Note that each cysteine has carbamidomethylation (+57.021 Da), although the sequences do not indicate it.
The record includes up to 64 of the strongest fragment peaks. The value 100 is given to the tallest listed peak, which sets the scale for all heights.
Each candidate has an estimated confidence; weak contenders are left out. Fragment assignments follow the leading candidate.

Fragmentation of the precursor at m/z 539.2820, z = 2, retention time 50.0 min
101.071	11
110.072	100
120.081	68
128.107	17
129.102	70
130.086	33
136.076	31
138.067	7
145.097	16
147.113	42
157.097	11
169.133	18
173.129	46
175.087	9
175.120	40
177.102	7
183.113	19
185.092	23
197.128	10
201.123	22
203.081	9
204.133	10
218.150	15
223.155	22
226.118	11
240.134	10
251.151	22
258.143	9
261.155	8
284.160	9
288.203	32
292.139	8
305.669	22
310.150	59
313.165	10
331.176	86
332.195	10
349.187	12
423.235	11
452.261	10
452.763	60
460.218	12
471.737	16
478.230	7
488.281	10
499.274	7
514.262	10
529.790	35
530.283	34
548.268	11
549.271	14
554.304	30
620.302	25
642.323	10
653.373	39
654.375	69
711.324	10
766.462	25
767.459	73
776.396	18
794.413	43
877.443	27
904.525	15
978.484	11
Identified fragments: [(147.11, "y1"), (349.19, "y2"), (478.23, "y3"), (549.27, "y4"), (620.30, "y5"), (776.40, "y7"), (877.44, "y8"), (978.48, "y9"), (201.12, "b2"), (129.10, "y1-H2O"), (130.09, "y1-NH3"), (331.18, "y2-H2O"), (460.22, "y3-H2O"), (183.11, "b2-H2O"), (284.16, "b3-H2O"), (173.13, "a2"), (530.28, "precursor-H2O++"), (240.13, "TGV-H2O internal"), (258.14, "TGV internal")]
Sequences that fit:
1) VTTGVAAEW(+15.99)K	90%
Formula: C48H76N12O16
Theoretical neutral mass: 1076.5502 Da
Precursor error: -0.7 ppm
Share of listed intensity explained: 32%
Bond coverage: 8 of 9
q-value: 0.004
Protein match: NADH-ubiquinone oxidoreductase 75 kDa subunit, mitochondrial (Ndufs1, Q91VD9)
Position in protein: 502-511
Organism: Mus musculus
Order not shown by the fragments: G4-V5

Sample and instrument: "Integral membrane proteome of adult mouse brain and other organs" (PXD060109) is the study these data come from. Species: Mus musculus. Sample details: genotype: wild type; material: heart; extract: integral membrane fraction (carbonate-extracted); time: adult. Protein digestion was performed with trypsin.